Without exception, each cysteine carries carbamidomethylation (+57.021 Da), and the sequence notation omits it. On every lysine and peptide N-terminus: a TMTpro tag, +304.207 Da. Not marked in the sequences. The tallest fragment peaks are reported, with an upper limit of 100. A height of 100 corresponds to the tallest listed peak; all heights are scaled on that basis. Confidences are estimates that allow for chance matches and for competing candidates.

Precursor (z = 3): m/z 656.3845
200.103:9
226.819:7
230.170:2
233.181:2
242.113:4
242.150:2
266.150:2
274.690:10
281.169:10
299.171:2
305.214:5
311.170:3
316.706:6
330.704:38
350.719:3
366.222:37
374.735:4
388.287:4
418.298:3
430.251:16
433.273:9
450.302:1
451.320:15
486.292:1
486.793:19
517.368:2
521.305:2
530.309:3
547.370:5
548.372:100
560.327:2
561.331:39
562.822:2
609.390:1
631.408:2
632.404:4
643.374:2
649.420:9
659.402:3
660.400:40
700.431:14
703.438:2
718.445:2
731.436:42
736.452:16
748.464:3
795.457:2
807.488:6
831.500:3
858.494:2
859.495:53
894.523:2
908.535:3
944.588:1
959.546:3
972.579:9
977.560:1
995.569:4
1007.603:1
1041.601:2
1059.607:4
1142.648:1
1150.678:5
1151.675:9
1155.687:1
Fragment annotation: 548.372 y2+, 859.495 b5+, 731.436 b4+, 660.400 b3+, 561.331 b2+, 736.452 y4+, 451.320 y1+, 274.690 y2++, 433.273 b1+, 972.579 b6+, 649.420 y3+, 200.103 internal AQ, 807.488 y5+, 305.214 whole tag, 632.404 a3+, 995.569 y7+, 1059.607 b7+, 831.500 a5+, 908.535 y6+, 299.171 internal QVA, 1041.601 b7-H2O+, 703.438 a4+, 718.445 y4-H2O+, 242.150 internal QL, 643.374 b3-NH3+, 631.408 y3-H2O+, 1142.648 b8-H2O+, 977.560 y7-H2O+, 944.588 a6+
Assignment: QQVAQLSTASTPK (confidence 99%)
Mods: only the fixed ones
Molecular formula: C73[13C]14H149N19[15N]4O27
Theoretical neutral mass: 1966.1344 Da
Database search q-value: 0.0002
Protein match: General secretion pathway protein D (gspD, Q6MMM9)
Organism: Bdellovibrio bacteriovorus

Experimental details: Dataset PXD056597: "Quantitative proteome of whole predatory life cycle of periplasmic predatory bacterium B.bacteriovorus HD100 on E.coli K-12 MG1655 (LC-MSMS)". This one is from Bdellovibrio bacteriovorus HD100. Conditions of this sample: strain: HD100 and K-12 MG1655; material: cell pellet; genotype: wild type; medium: Ca/HEPES buffer. Digestion: trypsin. Instrument = Orbitrap Fusion Lumos.